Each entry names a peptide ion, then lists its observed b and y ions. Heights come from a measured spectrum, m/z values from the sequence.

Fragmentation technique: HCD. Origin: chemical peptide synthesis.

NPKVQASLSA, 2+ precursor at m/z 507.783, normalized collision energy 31
177.09 1.000 = y(2)+
212.10 0.030 = b(2)+
284.17 0.020 = b(5)++
290.17 0.050 = y(3)+
319.68 0.050 = b(6)++
340.20 0.080 = b(3)+
363.20 0.130 = b(7)++
419.74 0.030 = b(8)++
439.27 0.130 = b(4)+
450.76 0.020 = y(9)++
463.26 0.060 = b(9)++
567.32 0.100 = b(5)+
638.36 0.200 = b(6)+
725.39 0.500 = b(7)+
838.48 0.230 = b(8)+

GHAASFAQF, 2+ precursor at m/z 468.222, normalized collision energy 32
166.09 0.850 = y(1)+
195.09 0.210 = b(2)+
266.12 0.300 = b(3)+
286.13 0.030 = b(6)++
294.14 0.070 = y(2)+
321.65 0.080 = b(7)++
337.16 0.240 = b(4)+
424.19 0.220 = b(5)+
571.26 1.000 = b(6)+
642.30 0.590 = b(7)+
770.36 0.120 = b(8)+

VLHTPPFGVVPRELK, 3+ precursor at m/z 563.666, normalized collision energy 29
147.11 0.150 = y(1)+
213.16 0.080 = b(2)+
260.20 0.200 = y(2)+
321.70 0.110 = y(5)++
323.19 0.040 = b(6)++
350.22 0.250 = b(3)+
371.23 0.100 = y(6)++
420.77 0.020 = y(7)++
425.23 0.040 = b(8)++
451.27 0.180 = b(4)+
474.77 0.020 = b(9)++
522.81 0.010 = y(9)++
548.32 0.010 = b(5)+
571.34 0.100 = y(10)++
619.87 1.000 = y(11)++
642.39 0.720 = y(5)+
670.39 0.310 = y(12)++
715.40 0.070 = b(13)++
738.92 0.120 = y(13)++
741.46 0.200 = y(6)+
771.94 0.050 = b(14)++
840.53 0.040 = y(7)+
849.46 0.190 = b(8)+
897.55 0.210 = y(8)+
948.53 0.160 = b(9)+
1044.62 0.040 = y(9)+
1141.67 0.110 = y(10)+
1238.73 0.040 = y(11)+

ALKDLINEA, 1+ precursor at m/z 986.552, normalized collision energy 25
313.22 0.020 = b(3)+
333.14 0.070 = y(3)+
428.25 0.210 = b(4)+
541.33 0.540 = b(5)+
559.31 0.040 = y(5)+
654.42 1.000 = b(6)+
674.34 0.040 = y(6)+
768.46 0.310 = b(7)+
802.43 0.220 = y(7)+
897.50 0.700 = b(8)+
915.51 0.040 = y(8)+

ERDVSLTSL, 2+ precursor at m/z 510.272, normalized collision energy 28
132.10 0.420 = y(1)+
219.13 1.000 = y(2)+
320.18 0.120 = y(3)+
350.68 0.020 = b(6)++
401.21 0.070 = b(7)++
444.72 0.020 = b(8)++
500.25 0.080 = b(4)+
587.28 0.260 = b(5)+
700.36 0.790 = b(6)+
801.41 0.970 = b(7)+
888.44 0.460 = b(8)+

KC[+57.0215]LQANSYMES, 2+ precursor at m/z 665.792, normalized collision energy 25
106.05 0.115 = y(1)+
235.09 0.460 = y(2)+
289.13 0.046 = b(2)+
366.13 0.391 = y(3)+
401.70 0.103 = b(7)++
402.22 0.115 = b(3)+
483.23 0.172 = b(8)++
529.20 0.080 = y(4)+
530.28 0.161 = b(4)+
548.75 0.207 = b(9)++
601.31 0.195 = b(5)+
613.27 0.218 = b(10)++
616.23 0.023 = y(5)+
715.36 0.138 = b(6)+
801.31 0.034 = y(7)+
802.39 0.287 = b(7)+
929.37 0.023 = y(8)+
965.45 1.000 = b(8)+
1096.49 0.874 = b(9)+
1225.53 0.046 = b(10)+

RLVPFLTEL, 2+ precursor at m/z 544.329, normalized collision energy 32
132.10 0.230 = y(1)+
233.66 0.080 = b(4)++
261.14 0.080 = y(2)+
270.19 0.030 = b(2)+
307.19 0.020 = b(5)++
362.19 0.090 = y(3)+
363.74 0.030 = b(6)++
369.26 0.630 = b(3)+
414.26 0.100 = b(7)++
466.31 0.030 = b(4)+
613.38 1.000 = b(5)+
719.40 0.050 = y(6)+
726.47 0.820 = b(6)+
827.51 0.480 = b(7)+
956.56 0.360 = b(8)+

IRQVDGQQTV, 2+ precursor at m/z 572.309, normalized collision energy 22
118.09 0.040 = y(1)+
219.13 0.480 = y(2)+
270.19 0.060 = b(2)+
347.19 0.120 = y(3)+
398.25 0.020 = b(3)+
399.22 0.070 = b(7)++
463.25 0.370 = b(8)++
497.32 0.160 = b(4)+
513.77 1.000 = b(9)++
532.27 0.040 = y(5)+
612.35 0.150 = b(5)+
647.30 0.040 = y(6)+
669.37 0.030 = b(6)+
797.43 0.210 = b(7)+
874.43 0.030 = y(8)+
925.48 0.320 = b(8)+
1026.53 0.030 = b(9)+

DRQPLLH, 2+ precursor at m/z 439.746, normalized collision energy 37
156.08 1.000 = y(1)+
249.13 0.020 = b(4)++
269.16 0.060 = y(2)+
272.14 0.050 = b(2)+
382.24 0.010 = y(3)+
400.19 0.130 = b(3)+
610.33 0.090 = b(5)+
723.41 0.070 = b(6)+

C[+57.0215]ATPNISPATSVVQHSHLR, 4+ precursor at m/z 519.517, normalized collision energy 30
175.12 0.070 = y(1)+
232.08 0.040 = b(2)+
288.20 0.020 = y(2)+
333.12 0.140 = b(3)+
412.23 0.050 = y(11)+++
425.26 0.030 = y(3)+
438.74 0.040 = y(7)++
444.58 0.280 = y(12)+++
473.59 0.020 = y(13)+++
488.28 0.060 = y(8)++
512.29 0.090 = y(4)+
531.79 0.090 = y(9)++
544.22 0.550 = b(5)+
582.32 0.250 = y(10)++
617.84 0.180 = y(11)++
649.35 0.140 = y(5)+
657.30 0.140 = b(6)+
666.36 1.000 = y(12)++
709.88 0.130 = y(13)++
744.33 0.040 = b(7)+
777.41 0.130 = y(6)+
823.44 0.050 = y(15)++
876.48 0.150 = y(7)+
1062.58 0.050 = y(9)+
1163.63 0.040 = y(10)+

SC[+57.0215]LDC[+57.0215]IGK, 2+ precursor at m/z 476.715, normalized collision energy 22
147.11 0.020 = y(1)+
204.13 0.130 = y(2)+
248.07 0.580 = b(2)+
317.22 0.030 = y(3)+
361.15 0.060 = b(3)+
433.20 0.230 = y(7)++
476.18 0.030 = b(4)+
592.28 0.360 = y(5)+
636.21 0.020 = b(5)+
705.36 1.000 = y(6)+
749.30 0.020 = b(6)+
865.39 0.020 = y(7)+

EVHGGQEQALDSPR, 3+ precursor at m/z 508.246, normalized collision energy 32
175.12 0.120 = y(1)+
229.12 0.050 = b(2)+
272.17 0.170 = y(2)+
294.16 0.050 = y(5)++
304.64 0.020 = b(6)++
359.20 0.920 = y(3)+
366.18 0.120 = b(3)+
369.16 0.140 = b(7)++
423.20 0.040 = b(4)+
433.19 0.090 = b(8)++
468.71 0.050 = b(9)++
474.23 1.000 = y(4)+
480.22 0.070 = b(5)+
587.31 0.820 = y(5)+
608.28 0.340 = b(6)+
658.35 0.730 = y(6)+
737.32 0.290 = b(7)+
786.41 0.090 = y(7)+
865.38 0.140 = b(8)+
915.45 0.010 = y(8)+
936.42 0.130 = b(9)+

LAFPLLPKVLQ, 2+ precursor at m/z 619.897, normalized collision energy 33
185.13 0.390 = b(2)+
260.16 0.020 = y(2)+
292.69 0.020 = y(5)++
332.20 0.060 = b(3)+
429.25 0.030 = b(4)+
454.30 0.530 = y(8)++
487.32 0.020 = y(4)+
527.84 0.150 = y(9)++
542.33 0.030 = b(5)+
584.38 1.000 = y(5)+
655.42 0.020 = b(6)+
697.46 0.400 = y(6)+
810.54 0.250 = y(7)+
907.60 0.840 = y(8)+
1054.67 0.070 = y(9)+
1125.70 0.020 = y(10)+

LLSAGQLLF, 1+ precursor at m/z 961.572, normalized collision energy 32
227.18 0.490 = b(2)+
279.17 0.090 = y(2)+
314.21 0.220 = b(3)+
385.24 0.120 = b(4)+
442.27 0.150 = b(5)+
520.31 0.040 = y(4)+
570.32 1.000 = b(6)+
648.37 0.130 = y(6)+
683.41 0.570 = b(7)+
796.49 0.080 = b(8)+